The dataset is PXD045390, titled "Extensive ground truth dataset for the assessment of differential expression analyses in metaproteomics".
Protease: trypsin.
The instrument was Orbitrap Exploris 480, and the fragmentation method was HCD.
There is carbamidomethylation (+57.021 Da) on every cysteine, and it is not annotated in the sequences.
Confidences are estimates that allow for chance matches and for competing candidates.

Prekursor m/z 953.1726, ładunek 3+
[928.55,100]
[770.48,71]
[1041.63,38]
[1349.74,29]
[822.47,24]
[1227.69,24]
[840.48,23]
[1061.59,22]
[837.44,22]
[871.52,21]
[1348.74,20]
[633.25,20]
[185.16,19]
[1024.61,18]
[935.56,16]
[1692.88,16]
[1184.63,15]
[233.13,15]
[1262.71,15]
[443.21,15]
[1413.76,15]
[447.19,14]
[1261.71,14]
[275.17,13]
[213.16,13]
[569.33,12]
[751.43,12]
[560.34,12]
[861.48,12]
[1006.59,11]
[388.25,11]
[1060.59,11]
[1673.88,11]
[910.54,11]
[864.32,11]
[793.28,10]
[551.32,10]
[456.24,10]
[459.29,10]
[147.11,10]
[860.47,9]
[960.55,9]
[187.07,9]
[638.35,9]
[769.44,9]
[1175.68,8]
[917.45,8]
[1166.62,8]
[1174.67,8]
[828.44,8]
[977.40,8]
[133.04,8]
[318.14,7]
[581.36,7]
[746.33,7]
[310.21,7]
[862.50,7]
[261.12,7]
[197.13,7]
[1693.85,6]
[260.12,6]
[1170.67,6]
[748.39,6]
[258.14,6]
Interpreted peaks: imm. C(cam) at 133.04 | y1 at 147.11 | VL-CO internal at 185.16 | GE internal at 187.07 | PV internal at 197.13 | VL internal at 213.16 | PY-CO internal at 233.13 | y2-NH3 at 258.14 | b3 at 260.12 | PY internal at 261.12 | y2 at 275.17 | PVL internal at 310.21 | PYG internal at 318.14 | y3 at 388.25 | PYGE internal at 447.19 | b5 at 456.24 | y4 at 459.29 | b6-H2O at 551.32 | y5 at 560.34 | b6 at 569.33 | PVLSLA internal at 581.36 | PYGEGE internal at 633.25 | b7-H2O at 638.35 | b8-H2O at 751.43 | b8 at 769.44 | y7 at 770.48 | b9-H2O at 822.47 | y16-H2O++ at 828.44 | y16++ at 837.44 | b9 at 840.48 | y8 at 871.52 | y9-H2O at 910.54 | y17++ at 917.45 | y9 at 928.55 | b10-H2O at 935.56 | b11-H2O at 1006.59 | b11 at 1024.61 | y10 at 1041.63 | b12-H2O at 1166.62 | y11 at 1170.67 | b12 at 1184.63 | y12 at 1227.69 | y14 at 1413.76 | y16 at 1673.88
Sequences that fit:
* TGTPVLSLAIACPYGEGEIGTPLTAIQK, probability 99%
Precursor mass error: +0.6 ppm | Residues the ladder does not order: T1-T3, P4-V5, S7-L8, I10-A11, P13-Y14, G15-E16, P22-L23